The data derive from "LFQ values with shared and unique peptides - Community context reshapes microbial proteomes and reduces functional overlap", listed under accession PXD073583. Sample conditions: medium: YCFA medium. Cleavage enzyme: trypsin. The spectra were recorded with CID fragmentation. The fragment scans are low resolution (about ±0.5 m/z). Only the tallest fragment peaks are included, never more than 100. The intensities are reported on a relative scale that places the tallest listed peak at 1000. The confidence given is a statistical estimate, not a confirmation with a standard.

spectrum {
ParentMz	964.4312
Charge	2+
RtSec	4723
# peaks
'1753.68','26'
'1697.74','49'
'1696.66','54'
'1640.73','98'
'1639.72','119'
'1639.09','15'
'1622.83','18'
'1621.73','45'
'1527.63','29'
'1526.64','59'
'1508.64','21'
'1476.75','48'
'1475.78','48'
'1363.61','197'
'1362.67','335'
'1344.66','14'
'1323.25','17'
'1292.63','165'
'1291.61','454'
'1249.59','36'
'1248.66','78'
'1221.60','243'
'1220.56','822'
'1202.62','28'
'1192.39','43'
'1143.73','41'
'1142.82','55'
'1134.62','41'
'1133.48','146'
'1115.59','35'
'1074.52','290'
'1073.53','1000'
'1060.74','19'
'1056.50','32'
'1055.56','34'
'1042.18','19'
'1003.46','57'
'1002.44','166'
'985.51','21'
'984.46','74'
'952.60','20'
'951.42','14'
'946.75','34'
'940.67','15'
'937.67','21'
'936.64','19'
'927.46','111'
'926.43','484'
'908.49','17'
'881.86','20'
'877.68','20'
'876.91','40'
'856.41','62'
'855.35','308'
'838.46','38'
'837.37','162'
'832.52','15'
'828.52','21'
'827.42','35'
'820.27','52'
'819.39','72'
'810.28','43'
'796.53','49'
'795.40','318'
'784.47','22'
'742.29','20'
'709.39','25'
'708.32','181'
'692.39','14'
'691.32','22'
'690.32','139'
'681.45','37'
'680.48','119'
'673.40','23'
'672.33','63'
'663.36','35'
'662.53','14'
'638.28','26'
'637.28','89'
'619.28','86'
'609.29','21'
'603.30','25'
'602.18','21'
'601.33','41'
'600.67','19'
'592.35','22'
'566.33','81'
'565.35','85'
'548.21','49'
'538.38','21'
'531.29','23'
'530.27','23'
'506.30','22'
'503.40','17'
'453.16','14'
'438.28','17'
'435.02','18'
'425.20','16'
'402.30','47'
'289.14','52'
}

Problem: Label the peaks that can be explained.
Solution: {"y3 +GGR": 289.14, "y4 +I": 402.30, "y5 +Y": 565.35, "y6 +D": 680.48, "y7 +D": 795.40, "y8 +M": 926.43, "y9 +F": 1073.53, "y10 +F": 1220.56, "y11 +A": 1291.61, "y12 +A": 1362.67, "y13 +L": 1475.78, "b4": 453.16, "b6 +LA": 637.28, "b7 +A": 708.32, "b8 +F": 855.35, "b9 +F": 1002.44, "b10 +M": 1133.48, "b11 +D": 1248.66, "b12 +D": 1363.61, "b13 +Y": 1526.64, "b14 +I": 1639.72, "b15 +G": 1696.66, "y6-NH3": 663.36, "y9-H2O": 1055.56, "y10-H2O": 1202.62, "y12-H2O": 1344.66, "b6-H2O": 619.28, "b7-H2O": 690.32, "b8-H2O": 837.37, "b9-H2O": 984.46, "b10-H2O": 1115.59, "b13-H2O": 1508.64, "a5": 538.38, "a6": 609.29, "a8": 827.42, "b6 iso1": 638.28, "y6 iso1": 681.45, "b7 iso1": 709.39, "y7 iso1": 796.53, "b8-H2O iso1": 838.46, "b8 iso1": 856.41, "y8 iso1": 927.46, "b9-H2O iso1": 985.51, "b9 iso1": 1003.46, "y9 iso1": 1074.52, "b10 iso1": 1134.62, "y10 iso1": 1221.60, "b11 iso1": 1249.59, "y11 iso1": 1292.63, "y13 iso1": 1476.75, "b13 iso1": 1527.63, "b14 iso1": 1640.73, "b15 iso1": 1697.74}

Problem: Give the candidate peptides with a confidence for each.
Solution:
#1 SSDYLAAFFMDDYIGGR	0.99

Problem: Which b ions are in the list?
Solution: b4, b6, b7, b8, b9, b10, b11, b12, b13, b14 and b15.

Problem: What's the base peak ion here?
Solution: The peak at m/z 1073.53 is assigned to y9, which represents the last 9 residues (FMDDYIGGR), charge 1+.

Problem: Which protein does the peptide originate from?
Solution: Glucose-6-phosphate isomerase (pgi, A0A1M5WR47, Butyrivibrio fibrisolvens), residues 255 to 271.

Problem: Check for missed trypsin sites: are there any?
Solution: No site was missed.